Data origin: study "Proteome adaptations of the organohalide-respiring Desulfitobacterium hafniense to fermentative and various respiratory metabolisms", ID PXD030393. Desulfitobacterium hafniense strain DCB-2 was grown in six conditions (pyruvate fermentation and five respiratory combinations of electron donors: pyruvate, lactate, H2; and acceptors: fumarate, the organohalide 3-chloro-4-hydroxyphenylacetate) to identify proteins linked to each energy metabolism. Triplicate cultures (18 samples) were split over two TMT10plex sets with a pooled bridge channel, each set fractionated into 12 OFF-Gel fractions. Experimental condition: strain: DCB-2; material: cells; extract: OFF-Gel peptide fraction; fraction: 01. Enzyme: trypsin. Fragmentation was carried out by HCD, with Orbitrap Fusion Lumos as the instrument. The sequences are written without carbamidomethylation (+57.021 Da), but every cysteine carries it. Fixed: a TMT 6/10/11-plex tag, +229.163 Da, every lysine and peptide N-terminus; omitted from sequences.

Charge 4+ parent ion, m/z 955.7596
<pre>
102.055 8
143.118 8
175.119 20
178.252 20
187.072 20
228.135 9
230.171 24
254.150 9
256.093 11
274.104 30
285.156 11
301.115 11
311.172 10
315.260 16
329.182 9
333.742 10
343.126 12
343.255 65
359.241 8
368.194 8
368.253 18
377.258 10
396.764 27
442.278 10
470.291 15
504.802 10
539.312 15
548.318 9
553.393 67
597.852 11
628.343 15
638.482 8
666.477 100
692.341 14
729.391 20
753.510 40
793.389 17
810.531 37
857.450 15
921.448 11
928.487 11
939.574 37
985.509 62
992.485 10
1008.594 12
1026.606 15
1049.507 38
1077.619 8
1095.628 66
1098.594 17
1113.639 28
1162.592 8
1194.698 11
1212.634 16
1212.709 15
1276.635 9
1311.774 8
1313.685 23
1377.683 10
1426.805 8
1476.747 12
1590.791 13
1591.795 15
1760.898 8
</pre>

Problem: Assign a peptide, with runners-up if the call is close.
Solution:
1. IPLISGESSVVDAGGLGTIGINYTNLGAQTGEM[Oxidation]ALR, probability 99%

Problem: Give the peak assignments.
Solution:
immonium E: 102.055
y_1: 175.119
internal-GE: 187.072
internal-IN: 228.135
whole tag: 230.171
internal-SGE-H2O: 256.093
internal-SGE: 274.104
internal-GIN: 285.156
internal-DAGG: 301.115
internal-TNL-H2O: 311.172
a_1: 315.260
internal-TNL: 329.182
b_1: 343.255
y_3: 359.241
y_4-CH4SO: 442.278
b_3: 553.393
y_6-CH4SO: 628.343
a_4: 638.482
b_4: 666.477
y_6: 692.341
y_7-CH4SO: 729.391
b_5: 753.510
y_7: 793.389
b_6: 810.531
y_8-CH4SO: 857.450
y_8: 921.448
y_9-CH4SO: 928.487
b_7: 939.574
y_10-CH4SO: 985.509
y_9: 992.485
b_8-H2O: 1008.594
b_8: 1026.606
y_10: 1049.507
b_9-H2O: 1095.628
y_11-CH4SO: 1098.594
b_9: 1113.639
y_11: 1162.592
b_10-H2O: 1194.698
y_12-CH4SO: 1212.634
b_10: 1212.709
y_12: 1276.635
b_11: 1311.774
y_13-CH4SO: 1313.685
y_13: 1377.683
b_12: 1426.805
y_14-CH4SO: 1476.747
y_15-CH4SO: 1590.791
y_15-CH4SO M+1: 1591.795
y_17-CH4SO: 1760.898